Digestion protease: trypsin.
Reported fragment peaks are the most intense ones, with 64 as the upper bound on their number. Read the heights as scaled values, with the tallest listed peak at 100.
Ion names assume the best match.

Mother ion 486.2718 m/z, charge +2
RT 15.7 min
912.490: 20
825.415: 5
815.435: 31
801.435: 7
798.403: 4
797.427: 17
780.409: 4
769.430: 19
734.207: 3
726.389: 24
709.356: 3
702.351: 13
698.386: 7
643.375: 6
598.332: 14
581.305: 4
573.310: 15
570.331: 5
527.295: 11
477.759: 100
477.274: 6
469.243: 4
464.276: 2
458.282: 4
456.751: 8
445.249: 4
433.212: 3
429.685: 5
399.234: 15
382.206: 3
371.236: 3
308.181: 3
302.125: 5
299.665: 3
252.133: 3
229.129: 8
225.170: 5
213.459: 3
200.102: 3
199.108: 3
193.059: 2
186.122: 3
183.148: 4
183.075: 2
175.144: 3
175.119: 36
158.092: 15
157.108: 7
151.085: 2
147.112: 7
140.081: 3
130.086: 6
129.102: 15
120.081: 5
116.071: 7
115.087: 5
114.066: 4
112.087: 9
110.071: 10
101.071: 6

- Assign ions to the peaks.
  y1 +R = 175.119, y4 +AQA = 445.249, y5 +Q = 573.310, y6 +E = 702.351, y7 +L = 815.435, b3 +RLE = 399.234, b4 +Q = 527.295, b5 +A = 598.332, b5 2+ = 299.665, b6 +Q = 726.389, b7 +A = 797.427, y1-H2O = 157.108, y1-NH3 = 158.092, y2-NH3 = 229.129, y7-NH3 = 798.403, b3-NH3 = 382.206, b5-NH3 = 581.305, b6-NH3 = 709.356, b7-NH3 = 780.409, a3 = 371.236, a5 = 570.331, a7 = 769.430, parent-H2O 2+ = 477.274, parent-NH3 2+ = 477.759, internal-QA = 200.102, Imm-Q = 101.071, Imm-R-NH3 = 112.087

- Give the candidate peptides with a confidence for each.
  {"RLEQAQAR": "very high"}

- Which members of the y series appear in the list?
  y1, y4, y5, y6 and y7.

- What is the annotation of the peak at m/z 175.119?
  It is y1 at m/z 175.119: the last residue (R), charge 1+.

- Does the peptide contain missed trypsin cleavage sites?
  The sequence shows 1: after R1.

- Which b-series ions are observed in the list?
  b3, b4, b5, b6 and b7.